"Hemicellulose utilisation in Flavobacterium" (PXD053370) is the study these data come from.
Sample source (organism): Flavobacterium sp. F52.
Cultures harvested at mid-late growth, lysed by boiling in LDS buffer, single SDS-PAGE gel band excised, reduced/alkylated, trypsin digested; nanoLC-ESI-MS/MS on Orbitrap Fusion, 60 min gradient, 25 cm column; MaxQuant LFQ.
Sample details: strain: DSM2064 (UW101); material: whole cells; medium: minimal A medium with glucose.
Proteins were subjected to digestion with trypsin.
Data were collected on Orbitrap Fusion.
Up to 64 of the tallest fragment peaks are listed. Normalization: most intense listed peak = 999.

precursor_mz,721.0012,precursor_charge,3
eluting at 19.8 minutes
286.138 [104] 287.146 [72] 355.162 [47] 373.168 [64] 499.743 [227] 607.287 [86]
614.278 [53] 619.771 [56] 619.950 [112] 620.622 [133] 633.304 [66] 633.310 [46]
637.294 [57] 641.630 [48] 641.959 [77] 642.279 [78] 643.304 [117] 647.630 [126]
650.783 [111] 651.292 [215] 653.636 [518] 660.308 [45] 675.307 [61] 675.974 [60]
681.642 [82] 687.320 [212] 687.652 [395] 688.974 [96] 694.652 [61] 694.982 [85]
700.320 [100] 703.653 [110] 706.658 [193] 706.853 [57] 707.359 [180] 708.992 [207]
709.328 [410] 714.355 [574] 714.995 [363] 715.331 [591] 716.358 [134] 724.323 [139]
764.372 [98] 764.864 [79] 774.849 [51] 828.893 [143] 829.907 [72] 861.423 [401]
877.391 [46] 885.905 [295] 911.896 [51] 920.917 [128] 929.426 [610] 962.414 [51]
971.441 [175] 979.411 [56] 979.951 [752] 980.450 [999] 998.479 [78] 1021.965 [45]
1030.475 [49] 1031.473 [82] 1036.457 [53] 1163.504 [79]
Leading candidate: TTTSNEDKASQHFTYFQR
ID confidence: 0.99
Chemical formula: C93H137N27O33; Stretches of unproven order: S10-Q11, Y15-R18
Marked peaks: 286.138 (b3-H2O), 373.168 (b4-H2O), 499.743 (y7^2), 607.287 (y9^2), 619.950 (y15^3), 642.279 (b12-NH3^2), 650.783 (b12^2), 653.636 (y16^3), 687.320 (y17^3), 687.652 (y17^3+i), 706.853 (y11^2), 714.355 (y5), 714.995 (precursor-H2O^3), 715.331 (precursor-NH3^3), 724.323 (b13^2), 764.372 (y12^2), 774.849 (b14^2), 828.893 (y13^2), 861.423 (y6), 877.391 (b8), 885.905 (y14^2), 920.917 (b16-H2O^2), 929.426 (y15^2), 971.441 (y16-NH3^2), 979.951 (y16^2), 980.450 (y16^2+i), 998.479 (y7), 1021.965 (y17-NH3^2), 1030.475 (y17^2), 1163.504 (b11)